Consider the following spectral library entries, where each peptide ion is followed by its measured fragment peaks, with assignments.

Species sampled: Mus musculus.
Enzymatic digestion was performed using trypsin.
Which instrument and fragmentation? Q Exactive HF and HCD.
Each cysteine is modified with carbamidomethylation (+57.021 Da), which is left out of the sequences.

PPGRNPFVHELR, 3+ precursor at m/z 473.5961
110.072, int 164 <H immonium>
120.081, int 209 <F immonium>
127.087, int 60
129.103, int 999
130.087, int 297
136.076, int 92
141.103, int 51
141.139, int 45
143.118, int 86
147.113, int 380
155.082, int 71
169.061, int 58
169.134, int 132
171.149, int 188
173.129, int 135
175.119, int 310 <y1>
185.092, int 52
197.129, int 83
199.144, int 54
199.181, int 52
213.087, int 126
215.139, int 48
217.138, int 62
226.119, int 80
234.145, int 121
240.134, int 65
242.150, int 47
244.130, int 54
254.150, int 72
257.125, int 51
258.145, int 102
260.197, int 140
278.154, int 126
282.145, int 72
288.203, int 220 <y2>
310.213, int 48
321.180, int 47
333.193, int 92
353.182, int 61
391.238, int 74
410.204, int 71
417.246, int 68 <y3>
425.226, int 46
456.318, int 78
461.288, int 53
501.287, int 48
502.271, int 90
519.298, int 72
534.341, int 67
543.294, int 55
554.306, int 132 <y4>
576.315, int 108
630.329, int 131
647.358, int 58
647.425, int 55
653.374, int 50 <y5>
661.361, int 192 <y11++>
689.399, int 126
701.362, int 63
749.469, int 68
764.398, int 49
768.418, int 61
819.474, int 156
897.495, int 86 <y7>
Probability: 99%